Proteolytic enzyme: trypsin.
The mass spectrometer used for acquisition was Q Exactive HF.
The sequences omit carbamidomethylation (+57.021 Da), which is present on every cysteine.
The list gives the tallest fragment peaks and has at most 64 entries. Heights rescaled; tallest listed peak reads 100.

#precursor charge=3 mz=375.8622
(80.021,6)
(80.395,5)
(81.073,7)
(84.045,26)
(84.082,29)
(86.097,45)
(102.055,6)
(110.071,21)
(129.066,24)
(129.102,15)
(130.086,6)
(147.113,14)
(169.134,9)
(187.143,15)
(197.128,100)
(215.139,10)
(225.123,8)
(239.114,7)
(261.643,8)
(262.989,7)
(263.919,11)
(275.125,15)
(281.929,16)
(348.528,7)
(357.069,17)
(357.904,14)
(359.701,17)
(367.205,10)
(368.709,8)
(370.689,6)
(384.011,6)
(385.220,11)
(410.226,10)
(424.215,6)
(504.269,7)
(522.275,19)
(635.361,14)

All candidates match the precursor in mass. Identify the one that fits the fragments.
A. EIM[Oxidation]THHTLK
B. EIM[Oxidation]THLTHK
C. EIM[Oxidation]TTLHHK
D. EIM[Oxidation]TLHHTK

Candidate D: EIM[Oxidation]TLHHTK.

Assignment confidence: 99%
Annotation: 86.097 [immonium L/I] | 84.082 [immonium K-NH3] | 84.045 [immonium E-H2O] | 110.071 [immonium H] | 522.275 [y4] | 359.701 [y6-H2O^2] | 129.102 [y1-H2O] | 635.361 [y5] | 147.113 [y1] | 385.220 [y3] | 367.205 [y3-H2O] | 215.139 [a2] | 261.643 [y4^2] | 225.123 [b2-H2O] | 368.709 [y6^2] | 504.269 [y4-H2O] | 130.086 [y1-NH3] | 102.055 [a1]